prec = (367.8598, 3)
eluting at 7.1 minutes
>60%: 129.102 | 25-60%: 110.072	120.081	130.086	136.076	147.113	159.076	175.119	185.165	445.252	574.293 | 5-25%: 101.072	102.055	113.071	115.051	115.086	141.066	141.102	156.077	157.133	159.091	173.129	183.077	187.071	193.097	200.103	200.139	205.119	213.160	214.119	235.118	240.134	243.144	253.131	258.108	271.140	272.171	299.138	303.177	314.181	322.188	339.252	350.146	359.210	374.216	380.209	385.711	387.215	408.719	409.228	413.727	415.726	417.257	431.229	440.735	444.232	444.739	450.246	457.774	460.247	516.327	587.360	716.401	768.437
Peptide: DAAQEAVK(gg)R (0.99)
Mods: a diglycine remnant of ubiquitin on K8
Monoisotopic mass: 1100.5574 Da
Matched intensity: 22%
Neutral mass: 1100.558 Da
Annotation: a2 159.076 | y1 175.119 | b2 187.071 | y5 716.401 | y2 417.257 | y3 516.327 | y4 587.360 | imm Q 101.072 | imm E 102.055 | y6-H2O++ 413.727 | b3 258.108

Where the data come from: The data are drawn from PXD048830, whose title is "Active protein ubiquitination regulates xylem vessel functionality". The sample under study is from Arabidopsis thaliana. Sample details: material: seedling; treatment: dexamethasone (DEX); dose: 10 uM; time: 6 h; medium: Murashige and Skoog medium; extract: ubiquitin remnant (K-ε-GG) peptide immunoprecipitation. Enzyme: trypsin. Data were collected with HCD fragmentation on Q Exactive Plus.